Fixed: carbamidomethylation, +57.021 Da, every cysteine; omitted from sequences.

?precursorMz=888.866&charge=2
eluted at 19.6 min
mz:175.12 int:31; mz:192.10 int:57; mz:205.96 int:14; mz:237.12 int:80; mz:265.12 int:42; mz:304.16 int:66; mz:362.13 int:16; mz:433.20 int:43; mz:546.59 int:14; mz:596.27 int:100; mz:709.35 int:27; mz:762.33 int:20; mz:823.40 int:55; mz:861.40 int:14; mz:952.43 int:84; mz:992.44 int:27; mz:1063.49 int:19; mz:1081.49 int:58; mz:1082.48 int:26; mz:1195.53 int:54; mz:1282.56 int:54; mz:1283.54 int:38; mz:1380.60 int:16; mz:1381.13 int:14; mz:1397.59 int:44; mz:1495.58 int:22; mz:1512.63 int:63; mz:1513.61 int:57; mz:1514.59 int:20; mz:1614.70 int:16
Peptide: YTDDSNEENIYEER, probability 99%
Mods: none
Elemental formula: C73H105N19O33
Intensity explained: 72%
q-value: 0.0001
Fragment matches: 596.27 (y4), 952.43 (y7), 237.12 (a2), 304.16 (y2), 1512.63 (y12), 1081.49 (y8), 823.40 (y6), 1195.53 (y9), 1282.56 (y10), 1397.59 (y11), 433.20 (y3), 265.12 (b2), 175.12 (y1), 709.35 (y5), 1495.58 (y12-NH3), 1063.49 (y8-H2O), 362.13 (b3-H2O)

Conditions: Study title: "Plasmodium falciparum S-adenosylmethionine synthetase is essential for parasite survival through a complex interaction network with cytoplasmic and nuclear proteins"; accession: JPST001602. Recorded for this sample: organism: Plasmodium falciparum; strain: NF54; extract: streptavidin pull-down of biotinylated proteins; method: nanoLC-MS/MS Orbitrap Exploris 480 DDA positive mode. Proteins were subjected to digestion with trypsin. Fragmentation: HCD.